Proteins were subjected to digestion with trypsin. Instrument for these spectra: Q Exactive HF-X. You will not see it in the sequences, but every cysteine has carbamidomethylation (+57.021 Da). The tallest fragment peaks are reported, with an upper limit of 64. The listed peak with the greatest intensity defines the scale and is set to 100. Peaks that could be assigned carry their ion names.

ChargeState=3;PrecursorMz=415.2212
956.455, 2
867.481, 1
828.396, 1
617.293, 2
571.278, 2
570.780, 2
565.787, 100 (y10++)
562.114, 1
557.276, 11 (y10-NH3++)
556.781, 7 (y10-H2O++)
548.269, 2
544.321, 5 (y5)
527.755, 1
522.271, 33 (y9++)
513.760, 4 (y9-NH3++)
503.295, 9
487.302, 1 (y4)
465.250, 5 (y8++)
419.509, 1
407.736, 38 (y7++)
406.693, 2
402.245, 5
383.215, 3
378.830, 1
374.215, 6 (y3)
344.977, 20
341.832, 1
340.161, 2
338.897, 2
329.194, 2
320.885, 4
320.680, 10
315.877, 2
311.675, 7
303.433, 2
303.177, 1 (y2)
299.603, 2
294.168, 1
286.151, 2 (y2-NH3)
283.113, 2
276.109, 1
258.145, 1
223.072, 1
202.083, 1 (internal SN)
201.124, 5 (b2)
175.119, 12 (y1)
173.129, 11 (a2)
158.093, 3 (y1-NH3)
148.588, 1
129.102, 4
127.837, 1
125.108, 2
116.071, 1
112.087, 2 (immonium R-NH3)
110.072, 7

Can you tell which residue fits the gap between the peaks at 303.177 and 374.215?
Spacing 71.038 -> alanine (A), residue mass 71.037.

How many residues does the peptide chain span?
It contains 11 residues.

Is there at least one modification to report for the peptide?
No reportable modification.

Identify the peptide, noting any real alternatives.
{"LSNDNRGIAQR": 0.99}